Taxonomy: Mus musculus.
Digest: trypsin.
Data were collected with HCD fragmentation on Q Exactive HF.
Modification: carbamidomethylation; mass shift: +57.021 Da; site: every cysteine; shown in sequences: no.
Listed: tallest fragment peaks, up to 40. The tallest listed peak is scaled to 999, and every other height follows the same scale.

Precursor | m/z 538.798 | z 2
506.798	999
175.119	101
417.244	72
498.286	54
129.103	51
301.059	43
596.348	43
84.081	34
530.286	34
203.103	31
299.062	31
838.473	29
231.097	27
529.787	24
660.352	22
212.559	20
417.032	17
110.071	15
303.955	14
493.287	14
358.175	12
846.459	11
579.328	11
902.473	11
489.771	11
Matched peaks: 175.119 is y1+ | 417.244 is y3+ | 660.352 is b5+ | 902.473 is b7+ | 596.348 is b5-CH4SO+ | 838.473 is b7-CH4SO+ | 506.798 is parent-CH4SO++ | 529.787 is parent-H2O++ | 530.286 is parent-NH3++ | 84.081 is imm. K-NH3
Suggested sequence: KLRM[Oxidation]DLER, 0.45 or KIRM[Oxidation]DLER, 0.45
Mass alone cannot separate the I and L versions.